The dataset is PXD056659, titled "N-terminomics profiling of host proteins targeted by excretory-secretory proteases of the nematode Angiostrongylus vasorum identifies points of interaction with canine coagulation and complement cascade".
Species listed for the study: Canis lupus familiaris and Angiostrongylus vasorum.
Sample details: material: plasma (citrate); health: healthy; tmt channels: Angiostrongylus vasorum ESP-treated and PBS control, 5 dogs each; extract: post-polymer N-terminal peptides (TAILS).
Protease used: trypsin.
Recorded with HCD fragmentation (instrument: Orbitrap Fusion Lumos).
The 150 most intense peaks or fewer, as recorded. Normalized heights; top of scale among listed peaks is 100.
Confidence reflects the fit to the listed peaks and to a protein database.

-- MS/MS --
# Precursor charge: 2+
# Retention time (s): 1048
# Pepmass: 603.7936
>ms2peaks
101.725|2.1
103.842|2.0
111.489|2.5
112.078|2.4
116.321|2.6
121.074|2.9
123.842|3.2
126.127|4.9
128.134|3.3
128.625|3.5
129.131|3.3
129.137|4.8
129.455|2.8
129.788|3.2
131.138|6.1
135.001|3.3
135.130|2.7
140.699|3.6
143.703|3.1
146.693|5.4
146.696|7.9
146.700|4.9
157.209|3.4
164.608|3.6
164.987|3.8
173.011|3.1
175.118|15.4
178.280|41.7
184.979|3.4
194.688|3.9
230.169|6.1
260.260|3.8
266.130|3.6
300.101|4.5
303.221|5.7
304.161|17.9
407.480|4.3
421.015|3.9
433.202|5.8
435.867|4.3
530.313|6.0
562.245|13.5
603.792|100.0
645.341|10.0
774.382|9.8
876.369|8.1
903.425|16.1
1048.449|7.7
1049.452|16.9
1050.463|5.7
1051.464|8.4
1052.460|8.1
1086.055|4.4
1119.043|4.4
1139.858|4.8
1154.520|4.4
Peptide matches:
1) [TMT6plex]-TAQDEEER (prob. 99%)
Precursor error: -0.0 ppm; Backbone bonds with an ion: 6 of 7; Protein match: Joining chain of multimeric IgA and IgM (JCHAIN, A0A8C0Q3V1); Location: 22-29; Termini: one end was not made by the enzyme; Residues the ladder does not order: A2-Q3
Assignments: [(126.127, "tag reporter"), (128.134, "tag reporter"), (129.131, "tag reporter"), (129.137, "tag reporter"), (131.138, "tag reporter"), (175.118, "y1"), (230.169, "cleaved tag"), (303.221, "a1"), (304.161, "y2"), (433.202, "y3"), (530.313, "b3"), (562.245, "y4"), (603.792, "prec^2"), (645.341, "b4"), (774.382, "b5"), (876.369, "y7"), (903.425, "b6")]